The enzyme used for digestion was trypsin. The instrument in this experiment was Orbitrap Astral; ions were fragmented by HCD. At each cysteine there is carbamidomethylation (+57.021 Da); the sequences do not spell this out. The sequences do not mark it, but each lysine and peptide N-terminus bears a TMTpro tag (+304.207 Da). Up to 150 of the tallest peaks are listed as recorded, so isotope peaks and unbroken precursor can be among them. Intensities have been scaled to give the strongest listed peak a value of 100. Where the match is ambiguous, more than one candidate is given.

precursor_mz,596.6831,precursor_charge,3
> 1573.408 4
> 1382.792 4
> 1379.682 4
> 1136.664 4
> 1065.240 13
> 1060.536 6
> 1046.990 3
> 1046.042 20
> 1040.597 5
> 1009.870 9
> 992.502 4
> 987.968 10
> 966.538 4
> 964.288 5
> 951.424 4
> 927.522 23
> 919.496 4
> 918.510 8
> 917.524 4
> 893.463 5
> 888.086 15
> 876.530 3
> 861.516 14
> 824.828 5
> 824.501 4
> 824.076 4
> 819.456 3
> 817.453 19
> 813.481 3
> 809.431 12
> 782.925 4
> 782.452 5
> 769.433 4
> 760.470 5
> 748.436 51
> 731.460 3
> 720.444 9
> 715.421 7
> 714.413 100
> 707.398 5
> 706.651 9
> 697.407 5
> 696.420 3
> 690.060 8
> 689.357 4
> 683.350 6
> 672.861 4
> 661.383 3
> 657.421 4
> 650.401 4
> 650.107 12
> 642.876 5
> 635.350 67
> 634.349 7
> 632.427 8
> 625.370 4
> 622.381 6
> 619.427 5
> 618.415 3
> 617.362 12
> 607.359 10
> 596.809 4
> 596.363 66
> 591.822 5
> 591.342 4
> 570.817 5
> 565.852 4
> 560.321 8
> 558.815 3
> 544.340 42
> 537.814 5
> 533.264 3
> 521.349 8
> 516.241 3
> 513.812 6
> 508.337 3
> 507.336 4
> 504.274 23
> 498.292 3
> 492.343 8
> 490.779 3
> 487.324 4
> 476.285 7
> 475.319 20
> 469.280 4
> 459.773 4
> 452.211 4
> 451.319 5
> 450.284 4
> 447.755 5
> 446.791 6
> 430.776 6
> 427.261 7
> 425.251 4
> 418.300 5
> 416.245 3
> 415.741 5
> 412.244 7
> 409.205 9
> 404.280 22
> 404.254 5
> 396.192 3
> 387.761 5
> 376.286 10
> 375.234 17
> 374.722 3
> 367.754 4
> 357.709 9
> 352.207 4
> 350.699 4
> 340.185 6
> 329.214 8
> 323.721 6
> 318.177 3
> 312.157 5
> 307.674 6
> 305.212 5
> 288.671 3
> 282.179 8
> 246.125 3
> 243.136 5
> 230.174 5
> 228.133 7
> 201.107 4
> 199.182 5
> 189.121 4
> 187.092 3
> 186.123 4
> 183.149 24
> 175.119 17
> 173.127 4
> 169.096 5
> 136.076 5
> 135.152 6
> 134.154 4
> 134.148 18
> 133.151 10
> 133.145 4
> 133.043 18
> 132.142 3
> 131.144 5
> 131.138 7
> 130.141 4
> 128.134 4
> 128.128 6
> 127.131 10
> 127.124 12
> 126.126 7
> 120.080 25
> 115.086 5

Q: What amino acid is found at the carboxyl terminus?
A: That is arginine (R).

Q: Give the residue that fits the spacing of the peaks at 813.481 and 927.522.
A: gap=114.041; residue=asparagine (N); residue mass=114.043

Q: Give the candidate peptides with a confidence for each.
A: VACLLNVPIESLR - 0.99

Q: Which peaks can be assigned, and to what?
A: 126.126: tag reporter, 127.124: tag reporter, 127.131: tag reporter, 128.128: tag reporter, 128.134: tag reporter, 130.141: tag reporter, 131.138: tag reporter, 131.144: tag reporter, 132.142: tag reporter, 133.043: imm. C(cam), 133.145: tag reporter, 133.151: tag reporter, 134.148: tag reporter, 134.154: tag reporter, 135.152: tag reporter, 175.119: y_1, 228.133: internal LN, 243.136: internal IE, 305.212: whole tag, 340.185: internal PIE, 357.709: y_6^2+, 375.234: y_3, 376.286: a_1, 404.280: b_1, 475.319: b_2, 504.274: y_4, 607.359: a_3, 617.362: y_5, 635.350: b_3, 714.413: y_6, 715.421: y_6 iso1, 748.436: b_4, 813.481: y_7, 861.516: b_5, 927.522: y_8, 1040.597: y_9, 1136.664: y_10-NH3

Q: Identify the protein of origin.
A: Probable E3 ubiquitin-protein ligase HECTD4 (HECTD4, Q9Y4D8), residues 3502 to 3514.